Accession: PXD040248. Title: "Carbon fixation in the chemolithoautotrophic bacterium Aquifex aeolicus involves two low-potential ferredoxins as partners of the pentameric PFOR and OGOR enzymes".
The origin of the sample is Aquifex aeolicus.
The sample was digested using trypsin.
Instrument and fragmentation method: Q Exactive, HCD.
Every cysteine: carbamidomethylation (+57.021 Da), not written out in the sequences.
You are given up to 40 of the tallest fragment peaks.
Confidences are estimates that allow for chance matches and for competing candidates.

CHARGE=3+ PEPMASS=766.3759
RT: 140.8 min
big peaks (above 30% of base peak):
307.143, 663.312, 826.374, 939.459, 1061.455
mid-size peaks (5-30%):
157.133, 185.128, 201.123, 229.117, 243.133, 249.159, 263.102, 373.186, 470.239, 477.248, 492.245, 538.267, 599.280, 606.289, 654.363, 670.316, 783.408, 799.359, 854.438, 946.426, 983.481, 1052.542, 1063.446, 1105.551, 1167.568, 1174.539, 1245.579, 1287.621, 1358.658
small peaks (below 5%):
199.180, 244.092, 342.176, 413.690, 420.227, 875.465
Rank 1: LAPPFQEAEFDIIYGEGICK
P(correct): 99%
Modifications: only the fixed ones
Molecular formula: C106H157N23O32S
Monoisotopic mass: 2296.1086 Da
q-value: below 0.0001
Protein: Protein RecA (recA, O67905)
Protein positions: 253-272
Species: Aquifex aeolicus
Peak annotations: 157.13 a2+; 185.13 b2+; 201.12 int DI-CO; 229.12 int DI; 244.09 int GEG; 263.10 int FD; 307.14 y2+; 373.19 int PFQ; 413.69 y7++; 420.23 y3+; 470.24 int PPFQ; 477.25 y4+; 599.28 int PPFQE; 606.29 y5+; 654.36 b6+; 663.31 y6+; 670.32 int PPFQEA; 783.41 b7+; 826.37 y7+; 854.44 b8+; 939.46 y8+; 983.48 b9+; 1052.54 y9+; 1167.57 y10+; 1245.58 b11+; 1358.66 b12+